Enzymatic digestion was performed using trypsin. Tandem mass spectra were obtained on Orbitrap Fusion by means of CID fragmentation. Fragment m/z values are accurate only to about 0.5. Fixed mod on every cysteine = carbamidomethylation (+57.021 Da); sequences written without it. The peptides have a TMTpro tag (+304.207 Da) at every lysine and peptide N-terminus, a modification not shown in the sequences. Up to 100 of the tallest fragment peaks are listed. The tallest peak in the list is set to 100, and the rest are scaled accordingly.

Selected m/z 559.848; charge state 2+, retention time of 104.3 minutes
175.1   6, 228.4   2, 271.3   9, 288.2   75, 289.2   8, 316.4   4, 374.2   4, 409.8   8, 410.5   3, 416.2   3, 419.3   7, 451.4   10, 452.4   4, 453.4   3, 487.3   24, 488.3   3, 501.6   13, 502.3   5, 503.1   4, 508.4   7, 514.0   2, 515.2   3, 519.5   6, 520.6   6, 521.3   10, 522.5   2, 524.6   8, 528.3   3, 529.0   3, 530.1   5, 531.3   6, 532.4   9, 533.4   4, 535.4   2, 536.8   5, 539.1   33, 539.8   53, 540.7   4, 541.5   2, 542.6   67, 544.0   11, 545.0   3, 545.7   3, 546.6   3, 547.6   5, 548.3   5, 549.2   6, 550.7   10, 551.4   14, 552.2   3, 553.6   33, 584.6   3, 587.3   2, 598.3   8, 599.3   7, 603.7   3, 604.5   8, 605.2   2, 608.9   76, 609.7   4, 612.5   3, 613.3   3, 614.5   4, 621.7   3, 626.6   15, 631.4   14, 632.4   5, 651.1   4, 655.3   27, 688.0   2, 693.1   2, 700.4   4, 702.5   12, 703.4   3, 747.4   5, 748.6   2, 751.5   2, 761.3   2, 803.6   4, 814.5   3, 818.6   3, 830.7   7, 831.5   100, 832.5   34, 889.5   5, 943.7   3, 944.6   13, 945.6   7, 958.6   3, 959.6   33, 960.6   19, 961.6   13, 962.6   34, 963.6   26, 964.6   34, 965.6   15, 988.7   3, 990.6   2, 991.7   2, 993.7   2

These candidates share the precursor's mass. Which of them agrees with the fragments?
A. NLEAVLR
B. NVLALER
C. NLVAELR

(C)
Totals of matched b and y ions: 8 for A, 7 for B and 11 for C.

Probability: 95%
Labelled peaks: 175.1 = y1; 271.3 = y2-NH3; 288.2 = y2; 419.3 = b1; 532.4 = b2; 533.4 = b2 isotope; 550.7 = p-H2O^2; 587.3 = y5; 614.5 = b3-NH3; 631.4 = b3; 632.4 = b3 isotope; 700.4 = y6; 702.5 = b4; 703.4 = b4 isotope; 814.5 = b5-NH3; 831.5 = b5; 832.5 = b5 isotope; 944.6 = b6; 945.6 = b6 isotope